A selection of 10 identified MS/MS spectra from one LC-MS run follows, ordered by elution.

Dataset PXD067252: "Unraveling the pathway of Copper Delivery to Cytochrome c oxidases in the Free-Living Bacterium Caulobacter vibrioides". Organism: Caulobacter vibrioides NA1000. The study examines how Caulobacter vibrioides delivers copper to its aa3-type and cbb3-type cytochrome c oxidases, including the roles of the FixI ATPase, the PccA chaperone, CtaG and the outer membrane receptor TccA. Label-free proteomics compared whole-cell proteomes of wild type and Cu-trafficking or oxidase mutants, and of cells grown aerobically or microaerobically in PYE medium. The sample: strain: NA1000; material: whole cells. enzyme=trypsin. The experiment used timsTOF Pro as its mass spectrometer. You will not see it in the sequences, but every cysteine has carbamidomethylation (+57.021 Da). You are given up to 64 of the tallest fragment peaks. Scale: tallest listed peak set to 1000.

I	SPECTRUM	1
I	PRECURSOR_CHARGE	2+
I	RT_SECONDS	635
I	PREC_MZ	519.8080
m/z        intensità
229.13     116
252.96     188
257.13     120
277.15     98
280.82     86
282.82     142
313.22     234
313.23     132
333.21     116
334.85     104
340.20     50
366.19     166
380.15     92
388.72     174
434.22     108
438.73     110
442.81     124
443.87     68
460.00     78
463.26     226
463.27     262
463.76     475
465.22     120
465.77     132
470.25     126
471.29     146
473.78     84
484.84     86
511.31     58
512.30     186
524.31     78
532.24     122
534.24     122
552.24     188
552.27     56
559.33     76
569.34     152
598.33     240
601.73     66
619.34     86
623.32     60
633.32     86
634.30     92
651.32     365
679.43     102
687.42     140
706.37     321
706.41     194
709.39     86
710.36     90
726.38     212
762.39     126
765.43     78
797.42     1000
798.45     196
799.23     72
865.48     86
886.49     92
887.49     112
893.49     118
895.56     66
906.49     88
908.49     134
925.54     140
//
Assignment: LKAQGAHSVK
Probability: 99%
Mass error: +3.1 ppm; Backbone bonds with an ion: 6 of 9; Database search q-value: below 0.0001; Order not fixed by the main ion series: G5-A6, S8-K10
Matched peaks: 333.21 -> y3, 598.33 -> y6, 726.38 -> y7, 797.42 -> y8, 925.54 -> y9, 463.27 -> y9++, 313.22 -> b3, 569.34 -> b6, 706.41 -> b7, 908.49 -> y9-NH3, 257.13 -> internal AQG

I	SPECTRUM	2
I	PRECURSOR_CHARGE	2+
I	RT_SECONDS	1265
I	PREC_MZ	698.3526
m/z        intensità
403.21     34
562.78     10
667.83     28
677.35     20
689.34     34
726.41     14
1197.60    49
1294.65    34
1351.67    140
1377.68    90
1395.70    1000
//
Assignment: TPGHMEAIRPMR
Probability: 90%
Mass error: -0.3 ppm; Backbone bonds with an ion: 3 of 11; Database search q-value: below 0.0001; Order not fixed by the main ion series: G3-R9, P10-R12
Matched peaks: 403.21 -> y3, 1197.60 -> y10, 1294.65 -> y11, 726.41 -> y6-NH3, 689.34 -> prec-H2O++, 1395.70 -> prec

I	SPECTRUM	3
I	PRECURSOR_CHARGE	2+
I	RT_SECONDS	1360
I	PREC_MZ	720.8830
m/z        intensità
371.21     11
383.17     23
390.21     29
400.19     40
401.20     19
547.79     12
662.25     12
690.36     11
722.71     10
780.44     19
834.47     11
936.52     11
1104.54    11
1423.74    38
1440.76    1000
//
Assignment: RAGDAPVLVGDNTR
Probability: 90%
Mass error: +2.3 ppm; Backbone bonds with an ion: 4 of 13; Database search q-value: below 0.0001; Order not fixed by the main ion series: R1-D4, A5-L8, V9-G10, N12-R14
Matched peaks: 390.21 -> y3, 400.19 -> b4, 780.44 -> b8, 936.52 -> b10, 383.17 -> b4-NH3, 1440.76 -> prec

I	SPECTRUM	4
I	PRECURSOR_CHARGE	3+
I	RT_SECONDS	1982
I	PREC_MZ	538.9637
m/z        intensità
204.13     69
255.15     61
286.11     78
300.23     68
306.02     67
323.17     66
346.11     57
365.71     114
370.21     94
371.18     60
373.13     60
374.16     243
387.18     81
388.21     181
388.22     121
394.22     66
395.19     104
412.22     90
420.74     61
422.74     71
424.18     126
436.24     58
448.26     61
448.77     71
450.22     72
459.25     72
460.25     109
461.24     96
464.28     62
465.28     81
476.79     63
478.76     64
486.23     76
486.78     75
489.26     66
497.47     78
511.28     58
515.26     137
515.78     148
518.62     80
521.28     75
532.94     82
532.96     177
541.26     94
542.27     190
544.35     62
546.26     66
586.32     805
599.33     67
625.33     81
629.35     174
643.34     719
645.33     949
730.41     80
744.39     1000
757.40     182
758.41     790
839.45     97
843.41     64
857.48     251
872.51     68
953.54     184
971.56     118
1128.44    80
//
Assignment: LHHAWLLTGPEGVGK
Probability: 99%
Mass error: +0.9 ppm; Backbone bonds with an ion: 8 of 14; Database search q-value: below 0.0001; Order not fixed by the main ion series: L1-H3, E11-K15
Matched peaks: 489.26 -> y5, 586.32 -> y6, 643.34 -> y7, 744.39 -> y8, 857.48 -> y9, 388.21 -> b3, 459.25 -> b4, 645.33 -> b5, 323.17 -> b5++, 758.41 -> b6, 486.78 -> b8++, 625.33 -> y7-H2O, 839.45 -> y9-H2O, 953.54 -> y10-NH3, 730.41 -> a6, 532.96 -> prec-H2O+++

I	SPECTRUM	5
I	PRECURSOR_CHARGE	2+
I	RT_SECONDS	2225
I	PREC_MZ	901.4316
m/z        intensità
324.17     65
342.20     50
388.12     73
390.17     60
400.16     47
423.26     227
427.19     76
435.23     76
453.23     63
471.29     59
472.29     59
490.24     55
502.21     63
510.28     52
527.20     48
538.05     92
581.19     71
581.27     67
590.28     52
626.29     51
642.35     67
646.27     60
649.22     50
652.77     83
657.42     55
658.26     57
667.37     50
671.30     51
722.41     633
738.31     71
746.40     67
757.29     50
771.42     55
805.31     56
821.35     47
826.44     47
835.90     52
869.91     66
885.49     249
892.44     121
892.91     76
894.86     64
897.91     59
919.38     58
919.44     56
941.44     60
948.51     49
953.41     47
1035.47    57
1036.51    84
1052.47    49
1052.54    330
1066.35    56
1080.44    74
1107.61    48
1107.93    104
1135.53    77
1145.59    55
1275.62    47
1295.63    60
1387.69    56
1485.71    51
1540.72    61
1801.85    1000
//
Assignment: GGPGMQEM(ox)LYPTTYLK
Probability: 90%
Mass error: +3.3 ppm; Backbone bonds with an ion: 5 of 15; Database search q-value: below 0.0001; Order not fixed by the main ion series: G1-M5, Q6-E7, M8-L9, P11-T13, Y14-K16
Matched peaks: 423.26 -> y3, 722.41 -> y6, 885.49 -> y7, 1145.59 -> y9, 400.16 -> b5, 1080.44 -> b10, 835.90 -> y14-NH3++, 892.44 -> prec-H2O++, 892.91 -> prec-NH3++, 1801.85 -> prec, 390.17 -> internal EM(ox)L

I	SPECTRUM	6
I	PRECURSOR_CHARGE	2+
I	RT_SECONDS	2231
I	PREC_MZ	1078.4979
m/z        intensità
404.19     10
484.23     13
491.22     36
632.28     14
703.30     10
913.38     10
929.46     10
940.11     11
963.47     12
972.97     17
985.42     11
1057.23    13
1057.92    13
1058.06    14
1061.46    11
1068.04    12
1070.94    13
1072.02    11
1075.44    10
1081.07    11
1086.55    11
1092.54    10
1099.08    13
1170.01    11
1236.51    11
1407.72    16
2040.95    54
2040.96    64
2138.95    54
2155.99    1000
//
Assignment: DPQSGVGGMNHFLLPDSGDGR
Probability: 90%
Mass error: +2.8 ppm; Backbone bonds with an ion: 5 of 20; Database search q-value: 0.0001; Order not fixed by the main ion series: P2-F12, P15-D16, G18-R21
Matched peaks: 404.19 -> y4, 491.22 -> y5, 703.30 -> y7, 929.46 -> y9, 2040.96 -> y20, 963.47 -> y19-H2O++, 2155.99 -> prec

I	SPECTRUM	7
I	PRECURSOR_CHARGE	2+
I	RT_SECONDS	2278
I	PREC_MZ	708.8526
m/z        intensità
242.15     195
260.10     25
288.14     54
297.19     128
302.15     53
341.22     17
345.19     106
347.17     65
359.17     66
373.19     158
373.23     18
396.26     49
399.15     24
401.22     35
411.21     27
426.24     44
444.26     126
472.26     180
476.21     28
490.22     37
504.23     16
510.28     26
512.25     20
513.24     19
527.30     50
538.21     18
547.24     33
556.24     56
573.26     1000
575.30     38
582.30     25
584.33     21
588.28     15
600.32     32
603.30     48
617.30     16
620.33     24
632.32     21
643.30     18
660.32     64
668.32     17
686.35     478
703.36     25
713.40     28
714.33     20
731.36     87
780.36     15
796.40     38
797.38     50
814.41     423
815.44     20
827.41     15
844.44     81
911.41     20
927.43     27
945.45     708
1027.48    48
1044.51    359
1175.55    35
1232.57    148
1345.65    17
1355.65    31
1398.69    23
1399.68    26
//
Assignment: ALGMVMQLPEGDR
Probability: 99%
Mass error: +0.4 ppm; Backbone bonds with an ion: 10 of 12; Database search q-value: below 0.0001; Order not fixed by the main ion series: G11-R13
Matched peaks: 347.17 -> y3, 476.21 -> y4, 573.26 -> y5, 686.35 -> y6, 814.41 -> y7, 945.45 -> y8, 1044.51 -> y9, 1175.55 -> y10, 588.28 -> y10++, 1232.57 -> y11, 1345.65 -> y12, 242.15 -> b3, 373.19 -> b4, 472.26 -> b5, 603.30 -> b6, 731.36 -> b7, 844.44 -> b8, 556.24 -> y5-NH3, 796.40 -> y7-H2O, 797.38 -> y7-NH3, 927.43 -> y8-H2O, 1027.48 -> y9-NH3, 714.33 -> b7-NH3, 827.41 -> b8-NH3, 345.19 -> a4, 444.26 -> a5, 575.30 -> a6, 703.36 -> a7, 260.10 -> internal MQ, 288.14 -> internal GMV, 302.15 -> internal LGM, 359.17 -> internal VMQ, 399.15 -> internal PEGD, 401.22 -> internal LGMV, 490.22 -> internal MVMQ

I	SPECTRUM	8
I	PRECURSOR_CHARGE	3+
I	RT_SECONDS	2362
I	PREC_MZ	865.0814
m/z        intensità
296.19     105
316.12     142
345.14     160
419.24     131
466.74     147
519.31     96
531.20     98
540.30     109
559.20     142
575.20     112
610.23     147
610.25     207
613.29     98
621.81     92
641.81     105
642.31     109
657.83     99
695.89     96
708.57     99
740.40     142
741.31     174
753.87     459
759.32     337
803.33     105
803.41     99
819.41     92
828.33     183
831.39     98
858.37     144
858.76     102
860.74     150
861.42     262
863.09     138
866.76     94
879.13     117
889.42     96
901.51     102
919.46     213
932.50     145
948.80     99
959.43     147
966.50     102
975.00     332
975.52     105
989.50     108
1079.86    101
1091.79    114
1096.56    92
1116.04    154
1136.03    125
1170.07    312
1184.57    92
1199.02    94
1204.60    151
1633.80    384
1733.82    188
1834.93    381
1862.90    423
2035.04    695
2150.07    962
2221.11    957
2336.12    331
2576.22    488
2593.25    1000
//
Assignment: GEADADSLSLKPAGWYADNNVMLR
Probability: 90%
Mass error: -2.1 ppm; Backbone bonds with an ion: 11 of 23; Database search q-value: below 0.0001; Order not fixed by the main ion series: G1-A3, S7-L8, S9-L10, A13-Y16, D18-V21, M22-R24
Matched peaks: 419.24 -> y3, 861.42 -> y7, 466.74 -> y8++, 753.87 -> y13++, 1834.93 -> y16, 2035.04 -> y18, 2150.07 -> y19, 2221.11 -> y20, 2336.12 -> y21, 559.20 -> b6, 759.32 -> b8, 959.43 -> b10, 1184.57 -> b12, 831.39 -> b16++, 741.31 -> b8-H2O, 828.33 -> b9-H2O, 531.20 -> a6

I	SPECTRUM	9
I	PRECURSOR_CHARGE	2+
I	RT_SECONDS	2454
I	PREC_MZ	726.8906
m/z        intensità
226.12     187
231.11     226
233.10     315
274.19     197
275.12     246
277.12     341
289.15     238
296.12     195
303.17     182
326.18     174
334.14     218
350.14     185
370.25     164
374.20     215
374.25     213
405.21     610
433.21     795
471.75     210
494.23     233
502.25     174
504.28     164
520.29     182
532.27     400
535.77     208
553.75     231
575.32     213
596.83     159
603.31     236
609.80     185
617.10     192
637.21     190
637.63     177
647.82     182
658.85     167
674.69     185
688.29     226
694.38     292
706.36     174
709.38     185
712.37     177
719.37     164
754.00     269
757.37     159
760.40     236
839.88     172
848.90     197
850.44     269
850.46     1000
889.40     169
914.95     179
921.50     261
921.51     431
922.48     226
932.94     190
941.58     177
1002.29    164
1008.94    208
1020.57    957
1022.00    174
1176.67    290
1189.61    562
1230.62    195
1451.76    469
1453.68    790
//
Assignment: FEGVVAGVVADYVK
Probability: 90%
Mass error: +0.4 ppm; Backbone bonds with an ion: 6 of 13; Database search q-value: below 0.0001; Order not fixed by the main ion series: F1-E2, G7-V8, V9-K14
Matched peaks: 694.38 -> y6, 850.46 -> y8, 921.50 -> y9, 1020.57 -> y10, 1176.67 -> y12, 277.12 -> b2, 334.14 -> b3, 433.21 -> b4, 532.27 -> b5, 603.31 -> b6, 1189.61 -> b12-H2O, 405.21 -> a4, 504.28 -> a5, 575.32 -> a6

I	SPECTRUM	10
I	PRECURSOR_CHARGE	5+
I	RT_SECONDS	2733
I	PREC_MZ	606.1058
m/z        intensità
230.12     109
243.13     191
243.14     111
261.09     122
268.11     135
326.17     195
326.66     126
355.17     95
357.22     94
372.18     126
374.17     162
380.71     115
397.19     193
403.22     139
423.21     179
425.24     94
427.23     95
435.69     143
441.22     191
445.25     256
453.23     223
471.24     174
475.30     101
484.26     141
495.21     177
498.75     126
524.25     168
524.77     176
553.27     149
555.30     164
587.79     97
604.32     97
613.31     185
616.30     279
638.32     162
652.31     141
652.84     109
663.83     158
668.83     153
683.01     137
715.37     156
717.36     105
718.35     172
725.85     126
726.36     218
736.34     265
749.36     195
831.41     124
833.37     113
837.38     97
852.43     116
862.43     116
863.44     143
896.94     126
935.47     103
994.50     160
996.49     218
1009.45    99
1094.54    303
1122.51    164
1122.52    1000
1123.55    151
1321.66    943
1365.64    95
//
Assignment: GLDHTPQLMELEVIEPDLFLEHAHDK
Probability: 90%
Mass error: +2.3 ppm; Backbone bonds with an ion: 9 of 25; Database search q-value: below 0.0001; Order not fixed by the main ion series: G1-T5, P6-Q7, M9-E10, L11-I14, P16-D17, F19-L20, E21-K26
Matched peaks: 736.34 -> y6, 996.49 -> y8, 498.75 -> y8++, 555.30 -> y9++, 1321.66 -> y11, 441.22 -> y11+++, 725.85 -> y12++, 524.25 -> b5, 749.36 -> b7, 862.43 -> b8, 1122.52 -> b10, 831.41 -> y7-H2O, 652.31 -> y11-H2O++, 423.21 -> b8-NH3++, 326.17 -> internal PDL, 372.18 -> internal ELE, 471.24 -> internal ELEV, 715.37 -> internal PDLFLE